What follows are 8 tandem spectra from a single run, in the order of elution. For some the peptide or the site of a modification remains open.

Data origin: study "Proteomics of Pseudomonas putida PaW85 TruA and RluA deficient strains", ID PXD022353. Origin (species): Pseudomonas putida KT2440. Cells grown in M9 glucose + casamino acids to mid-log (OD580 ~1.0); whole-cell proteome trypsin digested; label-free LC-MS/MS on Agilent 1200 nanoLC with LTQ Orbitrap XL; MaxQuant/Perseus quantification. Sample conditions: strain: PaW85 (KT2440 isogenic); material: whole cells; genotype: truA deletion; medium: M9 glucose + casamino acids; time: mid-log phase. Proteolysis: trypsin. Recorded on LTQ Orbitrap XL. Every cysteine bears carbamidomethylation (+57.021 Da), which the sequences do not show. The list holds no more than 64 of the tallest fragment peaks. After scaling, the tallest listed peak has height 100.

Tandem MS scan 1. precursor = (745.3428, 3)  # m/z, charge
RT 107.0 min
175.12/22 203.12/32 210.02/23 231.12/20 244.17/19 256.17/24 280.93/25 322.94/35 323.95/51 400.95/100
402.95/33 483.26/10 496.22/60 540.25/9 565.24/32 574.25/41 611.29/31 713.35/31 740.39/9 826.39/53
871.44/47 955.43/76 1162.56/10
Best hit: RYHGGAAYDSSIENTAYAMR selected as M+1 (confidence 0.90)
Monoisotopic mass: 2232.0018 Da
Share of listed intensity explained: 40%
Neutral mass: 2233.007 Da (M+1 peak)
Stretches of unproven order: R1-A7, Y8-D9, S10-I12, N14-T15, A16-M19
Explained peaks: y1 +R 175.12; y5 611.29; y7 +NT 826.39; y8 +E 955.43; b7 713.35; b9^2 +YD 496.22; b11-18^2 574.25

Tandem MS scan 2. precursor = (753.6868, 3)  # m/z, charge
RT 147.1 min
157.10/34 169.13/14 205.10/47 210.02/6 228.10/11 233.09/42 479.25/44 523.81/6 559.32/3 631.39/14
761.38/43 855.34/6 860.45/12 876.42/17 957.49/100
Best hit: TMMTENFVSGTTPVSDNANLK selected as M+2 (confidence 0.90)
Monoisotopic mass: 2256.0402 Da
Share of listed intensity explained: 74%
Neutral mass: 2258.039 Da (M+2 peak)
Stretches of unproven order: T1-M2, M3-F7, V8-T12, S15-D16, N17-K21
Explained peaks: y5 559.32; y7 +SD 761.38; y8 +V 860.45; y9 +P 957.49; y9^2 479.25; b2 +TM 233.09; b7 855.34; a2 205.10

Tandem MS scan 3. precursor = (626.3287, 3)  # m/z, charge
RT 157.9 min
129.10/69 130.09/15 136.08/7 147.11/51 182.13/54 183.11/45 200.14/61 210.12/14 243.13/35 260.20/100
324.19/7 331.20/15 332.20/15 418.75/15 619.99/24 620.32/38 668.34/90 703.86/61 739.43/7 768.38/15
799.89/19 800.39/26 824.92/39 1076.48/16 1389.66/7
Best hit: QVLEAPQMDRLYGDLK selected as M+1 (confidence 0.90)
Monoisotopic mass: 1874.9560 Da
Share of listed intensity explained: 79%
Neutral mass: 1875.964 Da (M+1 peak)
Stretches of unproven order: Q1-V2, P6-D14
Explained peaks: y1 +K 147.11; y2 +L 260.20; y11^2 668.34; y12^2 +A 703.86; y13^2 +E 768.38; y14^2 +L 824.92; y1-18 129.10; y1-17 130.09; b2-18 210.12; b3-17 324.19; b14-18^2 799.89; a2 200.14; precursor-18^3 619.99; precursor-17^3 620.32; internal LE 243.13; Y immonium 136.08; b14-18^2 iso1 800.39

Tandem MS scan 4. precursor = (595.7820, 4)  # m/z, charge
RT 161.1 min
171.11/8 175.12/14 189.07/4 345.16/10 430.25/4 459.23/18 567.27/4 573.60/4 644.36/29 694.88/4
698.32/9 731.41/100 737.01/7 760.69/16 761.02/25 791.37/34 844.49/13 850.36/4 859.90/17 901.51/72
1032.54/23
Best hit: VAEDVFHSVFDTDAEGRPTMR selected as M+1 (confidence 0.90)
Monoisotopic mass: 2378.0961 Da
Share of listed intensity explained: 37%
Neutral mass: 2379.099 Da (M+1 peak)
Stretches of unproven order: E3-F6, S8-V9, F10-D11, T12-D13, A14-M20
Explained peaks: y1 +R 175.12; y8^2 459.23; y10^2 +TD 567.27; y12^2 +FD 698.32; y14^2 +SV 791.37; y15^2 +H 859.90; y15^3 573.60; y19^3 737.01; y20^3 +A 760.69; b2 +VA 171.11; y20^3 iso1 761.02

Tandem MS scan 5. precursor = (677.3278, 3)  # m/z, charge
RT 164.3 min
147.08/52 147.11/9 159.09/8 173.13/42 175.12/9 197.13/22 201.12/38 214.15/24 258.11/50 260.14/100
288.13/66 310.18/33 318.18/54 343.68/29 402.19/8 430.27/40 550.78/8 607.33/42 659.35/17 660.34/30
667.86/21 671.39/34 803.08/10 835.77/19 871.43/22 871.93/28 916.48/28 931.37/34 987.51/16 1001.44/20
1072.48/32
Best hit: TWLEDKAIAYEFHDYK selected as M+1 (confidence 0.90)
Monoisotopic mass: 2027.9629 Da
Share of listed intensity explained: 39%
Neutral mass: 2028.962 Da (M+1 peak)
Stretches of unproven order: T1-W2, L3-I8, Y10-D14
Explained peaks: y1 +K 147.11; y2 +Y 310.18; y7 1001.44; y8 +A 1072.48; y14^2 871.43; b2 +TW 288.13; y2-17^2 147.08; a2 260.14; W immonium 159.09; y14^2 iso1 871.93

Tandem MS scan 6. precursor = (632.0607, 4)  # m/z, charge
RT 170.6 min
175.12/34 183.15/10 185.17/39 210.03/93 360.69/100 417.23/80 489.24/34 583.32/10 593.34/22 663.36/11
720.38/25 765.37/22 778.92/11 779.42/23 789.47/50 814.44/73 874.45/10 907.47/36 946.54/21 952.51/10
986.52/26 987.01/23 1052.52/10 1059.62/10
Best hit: MGDTFSAWADATHKVEISSSGVVK selected as M+2 (confidence 0.60)
Neutral mass: 2524.214 Da (M+2 peak)
Explained peaks: y7 663.36; y15^2 778.92; y16^2 +A 814.44; y17^2 +W 907.47; y19^2 +SA 986.52; y15^2 iso1 779.42

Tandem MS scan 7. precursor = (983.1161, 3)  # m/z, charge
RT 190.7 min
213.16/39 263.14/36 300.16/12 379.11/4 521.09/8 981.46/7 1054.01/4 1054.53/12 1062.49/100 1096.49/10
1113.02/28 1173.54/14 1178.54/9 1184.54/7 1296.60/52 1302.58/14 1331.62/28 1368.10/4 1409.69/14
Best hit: IVMSCMTPASDGTWISIDDEESKAFR selected as M+1 (confidence 0.85)
Monoisotopic mass: 2945.3245 Da
Share of listed intensity explained: 65%
Neutral mass: 2946.326 Da (M+1 peak)
Stretches of unproven order: I1-V2, M3-C5, P8-W14, S16-I17, D19-R26
Explained peaks: y8 981.46; y9 +D 1096.49; y11 +SI 1296.60; y12 +I 1409.69; y19^2 1062.49; y20^2 +T 1113.02; y21^2 +M 1178.54; b2 +IV 213.16; internal MSC 379.11

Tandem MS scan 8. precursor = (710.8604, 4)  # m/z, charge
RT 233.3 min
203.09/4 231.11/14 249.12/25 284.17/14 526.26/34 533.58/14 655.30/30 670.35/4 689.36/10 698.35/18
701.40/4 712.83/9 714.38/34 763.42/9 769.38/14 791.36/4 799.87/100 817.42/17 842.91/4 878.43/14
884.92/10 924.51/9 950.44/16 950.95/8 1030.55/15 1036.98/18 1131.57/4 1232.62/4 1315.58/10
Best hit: SPTSSTRKTTGTTDDPTILDQFIAER selected as M+2 (confidence 0.60)
Neutral mass: 2839.412 Da (M+2 peak)
Explained peaks: y6 763.42; y7 +D 878.43; y14^2 817.42; b23^2 1232.62